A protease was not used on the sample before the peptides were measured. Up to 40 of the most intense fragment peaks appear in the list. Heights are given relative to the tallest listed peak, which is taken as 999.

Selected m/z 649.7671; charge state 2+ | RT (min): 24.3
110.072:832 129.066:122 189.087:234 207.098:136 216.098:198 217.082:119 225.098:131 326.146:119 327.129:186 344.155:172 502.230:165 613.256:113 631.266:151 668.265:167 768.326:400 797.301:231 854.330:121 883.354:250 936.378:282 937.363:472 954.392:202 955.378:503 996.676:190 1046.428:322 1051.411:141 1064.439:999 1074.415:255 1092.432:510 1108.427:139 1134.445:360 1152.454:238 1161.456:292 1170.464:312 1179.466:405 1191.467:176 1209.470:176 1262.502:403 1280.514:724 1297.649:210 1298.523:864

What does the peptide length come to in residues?
Peptide length = 13 residues.

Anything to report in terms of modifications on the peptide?
No reportable modification.

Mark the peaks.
{"y2": 207.10, "y3": 344.16, "y5": 502.23, "y6": 631.27, "y7": 768.33, "y8": 883.35, "y9": 954.39, "y11": 1170.46, "b2": 129.07, "b3": 216.10, "b7": 668.27, "b8": 797.30, "b9": 854.33, "b10": 955.38, "b11": 1092.43, "b12": 1179.47, "y2-H2O": 189.09, "y3-H2O": 326.15, "y6-H2O": 613.26, "y9-H2O": 936.38, "y11-H2O": 1152.45, "y12-H2O": 1209.47, "b4-H2O": 327.13, "b10-H2O": 937.36, "b11-H2O": 1074.42, "b12-H2O": 1161.46, "a11": 1064.44, "parent": 1298.52, "internal SE": 217.08, "internal HS": 225.10, "immonium H": 110.07}

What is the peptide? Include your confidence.
AGSEADHEGTHST [99%]